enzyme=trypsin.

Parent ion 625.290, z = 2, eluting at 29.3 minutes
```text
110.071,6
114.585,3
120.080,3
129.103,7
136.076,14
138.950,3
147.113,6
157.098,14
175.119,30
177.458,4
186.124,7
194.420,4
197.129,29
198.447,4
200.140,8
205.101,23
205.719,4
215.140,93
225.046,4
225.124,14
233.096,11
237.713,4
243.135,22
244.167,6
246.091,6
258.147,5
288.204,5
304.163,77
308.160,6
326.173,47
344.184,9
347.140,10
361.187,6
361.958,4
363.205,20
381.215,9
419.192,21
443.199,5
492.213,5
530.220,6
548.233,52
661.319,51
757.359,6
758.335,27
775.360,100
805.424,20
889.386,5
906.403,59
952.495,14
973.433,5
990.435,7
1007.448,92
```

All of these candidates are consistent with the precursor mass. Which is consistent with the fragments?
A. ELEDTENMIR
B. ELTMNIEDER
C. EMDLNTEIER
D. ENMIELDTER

The answer is B.

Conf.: firm
Assignments: 175.12 y(1) | 205.10 internal-TM-CO | 215.14 a(2) | 225.12 b(2)-H2O | 233.10 internal-TM | 243.14 b(2) | 246.09 internal-MN | 304.16 y(2) | 326.17 b(3)-H2O | 344.18 b(3) | 347.14 internal-TMN | 419.19 y(3) | 530.22 y(4)-H2O | 548.23 y(4) | 661.32 y(5) | 758.34 y(6)-NH3 | 775.36 y(6) | 906.40 y(7) | 1007.45 y(8)